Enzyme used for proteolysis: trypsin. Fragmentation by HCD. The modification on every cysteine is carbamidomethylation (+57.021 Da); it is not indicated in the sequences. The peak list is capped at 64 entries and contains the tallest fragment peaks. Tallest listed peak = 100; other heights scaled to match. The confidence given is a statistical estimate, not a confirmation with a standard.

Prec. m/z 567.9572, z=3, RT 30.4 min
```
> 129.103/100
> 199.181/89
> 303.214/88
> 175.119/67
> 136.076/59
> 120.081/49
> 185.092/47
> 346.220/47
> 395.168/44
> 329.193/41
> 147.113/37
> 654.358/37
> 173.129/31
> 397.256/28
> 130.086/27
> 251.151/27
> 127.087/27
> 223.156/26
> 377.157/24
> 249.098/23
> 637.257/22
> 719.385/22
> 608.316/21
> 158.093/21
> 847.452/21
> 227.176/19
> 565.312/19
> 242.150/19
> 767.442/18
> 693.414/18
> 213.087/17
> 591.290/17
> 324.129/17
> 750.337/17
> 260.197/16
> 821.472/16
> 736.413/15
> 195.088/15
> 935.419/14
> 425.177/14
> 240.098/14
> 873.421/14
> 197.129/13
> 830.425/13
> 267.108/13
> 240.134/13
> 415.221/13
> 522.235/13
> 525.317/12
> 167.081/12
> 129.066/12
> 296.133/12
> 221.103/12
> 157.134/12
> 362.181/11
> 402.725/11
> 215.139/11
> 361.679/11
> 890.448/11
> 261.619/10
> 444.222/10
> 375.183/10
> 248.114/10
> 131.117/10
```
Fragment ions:
y1	147.113
y2	260.197
y3	397.256
y4	525.317
y5	654.358
y6	767.442
b2	213.087
b6	637.257
b7	750.337
b9	935.419
y1-H2O	129.103
y1-NH3	130.086
a2	185.092
Best match: DPTGHEINALEQHIK
ID confidence: 99%
Other possibilities: n/a
PTMs: none
Chemical formula: C73H116N22O25
Monoisotopic mass: 1700.8482 Da
Matched intensity: 25%
Bonds covered: 9 of 14
Measured neutral mass: 1700.850 Da